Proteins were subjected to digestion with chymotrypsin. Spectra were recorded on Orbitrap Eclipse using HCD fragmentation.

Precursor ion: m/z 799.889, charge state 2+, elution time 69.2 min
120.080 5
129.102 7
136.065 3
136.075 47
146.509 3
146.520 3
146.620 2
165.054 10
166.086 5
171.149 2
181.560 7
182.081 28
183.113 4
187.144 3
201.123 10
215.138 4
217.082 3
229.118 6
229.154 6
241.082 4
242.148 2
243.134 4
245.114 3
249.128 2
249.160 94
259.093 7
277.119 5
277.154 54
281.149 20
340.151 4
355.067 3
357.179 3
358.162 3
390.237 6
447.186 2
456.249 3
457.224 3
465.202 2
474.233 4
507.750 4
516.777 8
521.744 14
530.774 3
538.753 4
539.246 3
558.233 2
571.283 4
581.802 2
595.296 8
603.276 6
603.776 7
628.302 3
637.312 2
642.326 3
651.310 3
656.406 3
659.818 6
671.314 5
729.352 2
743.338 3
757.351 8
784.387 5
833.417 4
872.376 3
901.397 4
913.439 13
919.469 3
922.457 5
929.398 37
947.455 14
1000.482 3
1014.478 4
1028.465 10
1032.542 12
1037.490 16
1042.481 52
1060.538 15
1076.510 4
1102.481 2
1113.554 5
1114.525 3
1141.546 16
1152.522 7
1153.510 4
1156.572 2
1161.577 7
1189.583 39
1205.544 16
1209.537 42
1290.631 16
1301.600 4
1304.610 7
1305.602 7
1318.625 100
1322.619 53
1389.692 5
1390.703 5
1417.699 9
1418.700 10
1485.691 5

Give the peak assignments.
* 182.08 = y1 +Y
* 281.15 = y2 +V
* 922.46 = y7
* 1037.49 = y8 +D
* 1152.52 = y9 +D
* 1209.54 = y10 +G
* 1322.62 = y11 +L
* 1485.69 = y12 +Y
* 743.34 = y12^2
* 277.15 = b2 +LY
* 390.24 = b3 +L
* 833.42 = b7
* 947.46 = b8 +N
* 474.23 = b8^2
* 1060.54 = b9 +I
* 530.77 = b9^2
* 1189.58 = b10 +E
* 595.30 = b10^2
* 1318.63 = b11 +E
* 659.82 = b11^2
* 1417.70 = b12 +V
* 1304.61 = y11-H2O
* 1305.60 = y11-NH3
* 1301.60 = b11-NH3
* 651.31 = b11-NH3^2
* 249.16 = a2
* 919.47 = a8
* 1032.54 = a9
* 1290.63 = a11
* 1389.69 = a12
* 201.12 = internal EV-CO
* 215.14 = internal IE-CO
* 229.12 = internal EV
* 241.08 = internal EE-H2O
* 243.13 = internal IE
* 259.09 = internal EE
* 340.15 = internal EEV-H2O
* 357.18 = internal NIE
* 358.16 = internal EEV
* 136.08 = immonium Y
* 1390.70 = a12+i
* 1418.70 = b12+i

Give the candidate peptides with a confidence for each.
LYLGDDRNIEEVY
Est. probability: 99%
Other possibilities: n/a